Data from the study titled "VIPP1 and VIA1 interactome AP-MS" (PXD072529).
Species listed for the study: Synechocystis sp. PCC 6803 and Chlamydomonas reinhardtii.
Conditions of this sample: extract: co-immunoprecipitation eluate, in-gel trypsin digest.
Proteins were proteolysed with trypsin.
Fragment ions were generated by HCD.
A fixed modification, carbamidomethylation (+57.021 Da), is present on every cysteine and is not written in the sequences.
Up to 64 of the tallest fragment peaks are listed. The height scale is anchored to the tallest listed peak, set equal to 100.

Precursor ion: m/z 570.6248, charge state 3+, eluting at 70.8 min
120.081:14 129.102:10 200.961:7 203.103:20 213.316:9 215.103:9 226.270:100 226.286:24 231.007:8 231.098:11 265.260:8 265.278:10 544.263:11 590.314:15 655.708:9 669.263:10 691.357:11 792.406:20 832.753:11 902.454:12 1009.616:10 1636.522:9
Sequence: TEDVVFVQTTSADVAK
Confidence: 90%
Calculated mass: 1708.8519 Da; Error: +0.4 ppm; Bond coverage: 5 of 15; Source protein: Protein disulfide-isomerase (PDI, O48949); Position in protein: 202-217; Organism: Chlamydomonas reinhardtii; Order not fixed by the main ion series: T1-E2, D3-V5, F6-Q8, S11-K16
Peak labels:
120.08  imm F
129.10  y1-H2O
203.10  a2
231.10  b2
544.26  b5
590.31  y6
691.36  y7
792.41  y8
902.45  y9-H2O